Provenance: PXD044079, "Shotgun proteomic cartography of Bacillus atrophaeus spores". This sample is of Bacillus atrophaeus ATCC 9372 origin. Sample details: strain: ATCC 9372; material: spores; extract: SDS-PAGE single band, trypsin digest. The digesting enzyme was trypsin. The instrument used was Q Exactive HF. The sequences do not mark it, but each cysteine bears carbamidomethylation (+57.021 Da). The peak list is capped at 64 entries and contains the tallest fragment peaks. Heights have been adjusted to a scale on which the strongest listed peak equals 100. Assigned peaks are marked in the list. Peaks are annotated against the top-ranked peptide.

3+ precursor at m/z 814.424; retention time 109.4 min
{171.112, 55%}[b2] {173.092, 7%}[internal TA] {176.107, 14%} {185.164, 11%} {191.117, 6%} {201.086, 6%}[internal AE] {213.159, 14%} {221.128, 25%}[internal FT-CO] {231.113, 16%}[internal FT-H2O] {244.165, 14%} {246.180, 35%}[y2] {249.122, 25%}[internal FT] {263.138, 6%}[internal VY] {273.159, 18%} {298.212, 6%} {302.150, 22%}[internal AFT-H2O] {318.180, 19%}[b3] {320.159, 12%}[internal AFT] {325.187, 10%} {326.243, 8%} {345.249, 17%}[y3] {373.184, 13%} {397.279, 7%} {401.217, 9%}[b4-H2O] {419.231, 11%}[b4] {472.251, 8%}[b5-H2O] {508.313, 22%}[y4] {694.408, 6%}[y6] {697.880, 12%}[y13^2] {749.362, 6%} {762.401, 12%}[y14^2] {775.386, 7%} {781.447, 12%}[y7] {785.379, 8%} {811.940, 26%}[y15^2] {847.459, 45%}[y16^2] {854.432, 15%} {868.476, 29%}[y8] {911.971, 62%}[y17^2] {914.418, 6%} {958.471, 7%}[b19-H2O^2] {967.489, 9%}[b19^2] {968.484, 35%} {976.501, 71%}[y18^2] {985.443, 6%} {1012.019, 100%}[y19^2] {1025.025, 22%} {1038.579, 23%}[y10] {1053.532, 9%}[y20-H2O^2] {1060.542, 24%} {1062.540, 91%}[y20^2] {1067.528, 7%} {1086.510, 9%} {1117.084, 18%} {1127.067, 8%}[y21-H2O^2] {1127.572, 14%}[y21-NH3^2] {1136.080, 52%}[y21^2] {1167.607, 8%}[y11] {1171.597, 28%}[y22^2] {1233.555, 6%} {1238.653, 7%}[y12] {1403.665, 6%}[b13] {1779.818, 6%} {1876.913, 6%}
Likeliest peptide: VAFTAEEAVERAEGLSSSVYVVK
Confidence: very high
Alternatives: none in contention
Molecular formula: C108H173N27O37
Bonds covered: 19 of 22
Protein match: Succinate--CoA ligase [ADP-forming] subunit beta (sucC, A0ABN3Z9V8)
Location: 24-46
Neutral mass: 2440.250 Da
Residues whose order the peaks leave open: G14-L15, S18-V19, V22-K23